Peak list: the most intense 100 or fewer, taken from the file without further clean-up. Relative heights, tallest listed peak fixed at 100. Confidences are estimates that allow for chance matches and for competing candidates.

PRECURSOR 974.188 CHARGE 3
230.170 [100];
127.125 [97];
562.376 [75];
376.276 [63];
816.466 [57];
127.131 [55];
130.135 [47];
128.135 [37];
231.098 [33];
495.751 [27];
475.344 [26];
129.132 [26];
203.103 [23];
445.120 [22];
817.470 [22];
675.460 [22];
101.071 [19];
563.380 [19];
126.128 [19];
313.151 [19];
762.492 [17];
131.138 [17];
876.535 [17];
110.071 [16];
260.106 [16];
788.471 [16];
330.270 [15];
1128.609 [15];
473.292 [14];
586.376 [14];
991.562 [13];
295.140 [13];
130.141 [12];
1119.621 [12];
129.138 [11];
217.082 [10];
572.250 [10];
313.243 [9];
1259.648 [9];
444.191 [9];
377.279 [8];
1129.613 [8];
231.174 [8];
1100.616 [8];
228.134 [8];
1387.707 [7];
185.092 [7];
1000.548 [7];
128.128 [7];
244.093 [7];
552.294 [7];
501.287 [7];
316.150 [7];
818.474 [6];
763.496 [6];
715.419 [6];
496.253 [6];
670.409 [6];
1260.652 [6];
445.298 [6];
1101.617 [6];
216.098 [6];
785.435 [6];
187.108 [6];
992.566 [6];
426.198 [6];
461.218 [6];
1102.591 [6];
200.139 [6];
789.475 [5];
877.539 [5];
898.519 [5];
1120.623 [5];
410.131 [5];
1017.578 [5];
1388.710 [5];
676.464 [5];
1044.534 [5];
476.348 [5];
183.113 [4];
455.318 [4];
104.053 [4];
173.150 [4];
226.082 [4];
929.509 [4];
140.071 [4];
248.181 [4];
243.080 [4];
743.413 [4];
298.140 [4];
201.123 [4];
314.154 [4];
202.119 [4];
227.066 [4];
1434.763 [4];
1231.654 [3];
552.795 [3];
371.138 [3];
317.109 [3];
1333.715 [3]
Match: TEIDK(tmt)PSQMQVTDVQDNSISVK(tmt) 90%
Calculated mass: 2919.5265 Da | Explained intensity: 87% | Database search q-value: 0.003 | Protein: Fibronectin (FN1, P02751) | Protein positions: 1631-1652 | Species: Homo sapiens | Precursor neutral mass: 2919.542 Da | Residues whose order the peaks leave open: T1-E2, I3-K5, P6-S7, D13-V14
Peak labels:
y(1)	376.28
y(2)	475.34
y(3)	562.38
y(4)	675.46
y(5)	762.49
y(6)	876.54
y(7)	991.56
y(8)	1119.62
y(10)	1333.72
y(11)	1434.76
b(2)	231.10
b(5)	816.47
b(7)	1000.55
b(8)	1128.61
b(9)	1259.65
b(10)	1387.71
y(8)-NH3	1102.59
y(17)-NH3++	1044.53
a(2)	203.10
a(5)	788.47
a(8)	1100.62
a(9)	1231.65
VT-H2O internal	183.11
PS internal	185.09
SV internal	187.11
QV-CO internal	200.14
VT internal	201.12
SQ internal	216.10
TD internal	217.08
QV internal	228.13
QD internal	244.09
QM internal	260.11
PSQ-H2O internal	295.14
VTD-H2O internal	298.14
PSQ internal	313.15
VTD internal	316.15
DNS internal	317.11
PSQM internal	444.19
DK(tmt)-CO internal	445.30
K(tmt)P internal	455.32
DK(tmt) internal	473.29
PSQMQ internal	572.25
IDK(tmt) internal	586.38
K(tmt)PSQ internal	670.41
EIDK(tmt) internal	715.42
Q immonium	101.07
M immonium	104.05
cleaved tag	230.17
reporter ion	126.13
reporter ion	127.13
reporter ion	127.13
reporter ion	128.13
reporter ion	128.14
reporter ion	129.13
reporter ion	129.14
reporter ion	130.14
reporter ion	130.14
reporter ion	131.14
cleaved tag isotope	231.17
PSQ internal isotope	314.15
y(1) isotope	377.28
y(2) isotope	476.35
y(3) isotope	563.38
y(4) isotope	676.46
y(5) isotope	763.50
a(5) isotope	789.48
b(5) isotope	817.47
b(5) 2nd isotope	818.47
y(6) isotope	877.54
y(7) isotope	992.57
a(8) isotope	1101.62
y(8) isotope	1120.62
b(8) isotope	1129.61
b(9) isotope	1260.65
b(10) isotope	1388.71

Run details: Source species: Homo sapiens. The study sought seminal plasma proteome signatures of infertile men grouped by semen parameters (normozoospermic, asthenozoospermic, oligozoospermic, azoospermic; 4 each). It used TMT 10-plex quantification in two multiplex pools, each with 8 patient samples plus a pooled internal control, and analysed stable-protein pairs. The single deposited run is one multiplexed pool mixing several patient groups. Experimental condition: material: seminal plasma. Proteins were cut into peptides with trypsin. The measurements used LTQ Orbitrap Velos as the mass spectrometer and HCD for fragmentation.